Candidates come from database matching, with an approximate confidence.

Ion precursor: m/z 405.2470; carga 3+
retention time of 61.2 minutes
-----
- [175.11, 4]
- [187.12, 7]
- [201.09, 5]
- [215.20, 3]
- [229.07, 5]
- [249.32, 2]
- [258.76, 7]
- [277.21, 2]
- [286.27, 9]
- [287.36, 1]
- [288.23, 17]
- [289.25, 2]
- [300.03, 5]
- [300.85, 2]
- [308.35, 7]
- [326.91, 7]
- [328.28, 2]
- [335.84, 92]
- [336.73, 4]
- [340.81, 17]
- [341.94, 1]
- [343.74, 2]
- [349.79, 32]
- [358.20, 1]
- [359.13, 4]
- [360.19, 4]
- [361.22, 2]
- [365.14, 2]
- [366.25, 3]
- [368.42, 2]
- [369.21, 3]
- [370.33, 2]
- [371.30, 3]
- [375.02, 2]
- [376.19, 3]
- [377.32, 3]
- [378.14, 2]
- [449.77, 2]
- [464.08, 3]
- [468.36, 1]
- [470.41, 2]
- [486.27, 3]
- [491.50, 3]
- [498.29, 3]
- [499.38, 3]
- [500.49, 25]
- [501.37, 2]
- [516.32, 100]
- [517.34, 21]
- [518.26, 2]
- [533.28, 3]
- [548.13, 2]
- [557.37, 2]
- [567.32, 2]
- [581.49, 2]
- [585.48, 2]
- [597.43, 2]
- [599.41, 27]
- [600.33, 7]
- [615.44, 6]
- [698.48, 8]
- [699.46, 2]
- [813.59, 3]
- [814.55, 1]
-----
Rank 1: TIRDLVDLLR
Probability correct: 0.99
Next best: none
Monoisotopic mass: 1212.7190 Da; Error: +0.1 ppm; Explained intensity: 58%; Observed mass: 1212.719 Da; Order not shown by the fragments: T1-I2
Peak annotations:
175.11,y1+
187.12,a2+
215.20,b2+
288.23,y2+
308.35,y5++
340.81,b6-H2O++
349.79,b6++
371.30,b3+
486.27,b4+
498.29,y4-H2O+
500.49,y8++
516.32,y4+
517.34,y4+ iso1
597.43,y5-H2O+
599.41,b5+
600.33,b5+ iso1
615.44,y5+
698.48,b6+
699.46,b6+ iso1
813.59,b7+
814.55,b7+ iso1

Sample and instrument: The sample derives from Trypanosoma cruzi Dm28c. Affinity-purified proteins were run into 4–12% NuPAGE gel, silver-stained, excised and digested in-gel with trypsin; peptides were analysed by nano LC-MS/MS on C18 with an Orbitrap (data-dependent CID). Recorded for this sample: strain: Dm28c; treatment: pull-down bait TcSub2. Enzyme: trypsin. Spectra were acquired on LTQ Orbitrap XL ETD. Fragment masses are of low resolution, good to about 0.5 m/z.